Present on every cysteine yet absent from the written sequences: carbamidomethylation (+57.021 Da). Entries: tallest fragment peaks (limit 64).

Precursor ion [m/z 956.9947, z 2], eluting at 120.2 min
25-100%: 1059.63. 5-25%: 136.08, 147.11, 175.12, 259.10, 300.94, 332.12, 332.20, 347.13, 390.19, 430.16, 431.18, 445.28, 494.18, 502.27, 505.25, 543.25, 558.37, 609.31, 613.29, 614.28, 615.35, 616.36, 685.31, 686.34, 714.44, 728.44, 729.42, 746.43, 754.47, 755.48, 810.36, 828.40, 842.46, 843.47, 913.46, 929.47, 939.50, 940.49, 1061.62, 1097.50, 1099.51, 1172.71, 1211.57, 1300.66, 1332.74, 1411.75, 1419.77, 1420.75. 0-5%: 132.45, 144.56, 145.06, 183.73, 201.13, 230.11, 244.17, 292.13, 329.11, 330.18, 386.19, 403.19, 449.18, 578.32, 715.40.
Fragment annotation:
y10	1059.63
y11	1172.71
y13	1419.77
y3	332.20
y4	445.28
y7	714.44
y12	1332.74
y5	558.37
y1	147.11
internal-PTFGV	502.27
b4	347.13
b5	494.18
b4-18	329.11
b2	145.06
ID: GSSDFSCLPTFGVIIGQK
Estimated confidence: 99%
PTMs: only the fixed ones
Chemical formula: C85H133N21O27S
Calculated mass: 1911.9400 Da
Error: +18.2 ppm
Cleavages seen: 11 of 17
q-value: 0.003
Protein: Peroxisomal multifunctional enzyme type 2 (HSD17B4, P51659)
Protein positions: 367-384
Cleavage: one end was not made by the enzyme

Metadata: organism=Homo sapiens. The protease here was trypsin. Instrument: Q Exactive (fragmentation by HCD).